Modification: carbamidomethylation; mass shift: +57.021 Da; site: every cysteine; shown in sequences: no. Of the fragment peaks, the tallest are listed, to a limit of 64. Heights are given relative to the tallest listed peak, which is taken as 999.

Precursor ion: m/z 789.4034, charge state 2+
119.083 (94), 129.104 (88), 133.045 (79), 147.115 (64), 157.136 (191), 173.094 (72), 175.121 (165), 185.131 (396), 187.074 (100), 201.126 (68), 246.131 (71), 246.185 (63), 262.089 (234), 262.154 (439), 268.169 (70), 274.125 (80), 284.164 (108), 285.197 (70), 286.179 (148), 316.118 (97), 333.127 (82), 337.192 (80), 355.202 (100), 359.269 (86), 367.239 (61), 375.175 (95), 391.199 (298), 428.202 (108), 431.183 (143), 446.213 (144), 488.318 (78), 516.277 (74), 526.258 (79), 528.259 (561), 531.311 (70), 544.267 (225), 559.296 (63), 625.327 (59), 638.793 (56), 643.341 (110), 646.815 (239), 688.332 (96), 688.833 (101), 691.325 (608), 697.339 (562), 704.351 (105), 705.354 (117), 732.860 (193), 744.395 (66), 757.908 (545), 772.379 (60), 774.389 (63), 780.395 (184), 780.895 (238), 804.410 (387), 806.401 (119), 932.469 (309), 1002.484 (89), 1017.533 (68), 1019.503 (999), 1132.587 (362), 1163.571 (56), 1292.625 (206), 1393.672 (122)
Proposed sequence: LATCLSQLYHESR
Confidence: 99%
Runners-up: nothing close
Modified residues: only the fixed ones
Chemical formula: C67H108N20O22S
Error: +16.1 ppm
Matched intensity: 73%
Cleavages seen: 12 of 12
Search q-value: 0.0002
Protein: DUF1846 domain-containing protein (RAK27_14905, A0AAW9JT05)
Protein positions: 183-195
Taxon: Carnobacterium maltaromaticum
Measured neutral mass: 1576.792 Da
Residues whose order the peaks leave open: none
Matched peaks:
ion	m/z
imm(C(cam))	133.045
a2	157.136
int AT	173.094
y1	175.121
b2	185.131
int LS	201.126
int CL-CO	246.131
int TC	262.089
y2	262.154
b3-H2O	268.169
int CL	274.125
b3	286.179
int ATC	333.127
int TCL	375.175
y3	391.199
b4-H2O	428.202
b4	446.213
y4	528.259
b5	559.296
y10 2+	646.815
y11-H2O 2+	688.332
y11-NH3 2+	688.833
y5	691.325
y11 2+	697.339
y12 2+	732.860
b7	774.389
p-H2O 2+	780.395
p-NH3 2+	780.895
y6	804.410
y7	932.469
y8-NH3	1002.484
y8	1019.503
y9	1132.587
y10	1292.625
y11	1393.672

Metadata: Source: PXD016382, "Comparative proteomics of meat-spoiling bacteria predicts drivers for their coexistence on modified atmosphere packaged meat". Conditions of this sample: material: bacterial cells; medium: meat simulation medium; time: exponential growth phase. The proteins were cleaved with trypsin. Run on Q Exactive HF-X, fragmented with HCD.